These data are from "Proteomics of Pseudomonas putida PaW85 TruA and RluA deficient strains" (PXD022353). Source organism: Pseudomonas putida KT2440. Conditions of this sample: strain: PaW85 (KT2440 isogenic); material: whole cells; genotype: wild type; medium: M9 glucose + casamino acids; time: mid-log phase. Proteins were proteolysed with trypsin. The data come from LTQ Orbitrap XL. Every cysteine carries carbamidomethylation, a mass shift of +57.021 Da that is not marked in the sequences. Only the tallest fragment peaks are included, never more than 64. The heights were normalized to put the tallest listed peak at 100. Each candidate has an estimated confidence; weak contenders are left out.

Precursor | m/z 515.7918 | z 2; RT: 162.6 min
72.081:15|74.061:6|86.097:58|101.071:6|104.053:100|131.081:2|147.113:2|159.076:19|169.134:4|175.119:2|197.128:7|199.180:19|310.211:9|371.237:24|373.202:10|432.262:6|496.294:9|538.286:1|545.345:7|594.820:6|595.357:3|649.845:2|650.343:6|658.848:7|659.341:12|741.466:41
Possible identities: {"TGMPVLWVK": "99%"}
Precursor mass error: +0.9 ppm
Matched intensity: 82%
Bond coverage: 5 of 8
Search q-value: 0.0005
Source protein: NADH-quinone oxidoreductase subunit C/D (nuoC, Q88FH5)
Protein positions: 39-47
Order taken from the database: T1-G2, P4-V5, W7-V8
Labelled peaks:
- 72.081: V immonium
- 74.061: a1
- 86.097: L/I immonium
- 104.053: M immonium
- 131.081: a2
- 147.113: y1
- 159.076: b2
- 169.134: internal-PV-CO
- 197.128: internal-PV
- 310.211: internal-PVL
- 371.237: y6++
- 432.262: y3
- 496.294: internal-PVLW
- 545.345: y4
- 595.357: internal-PVLWV
- 741.466: y6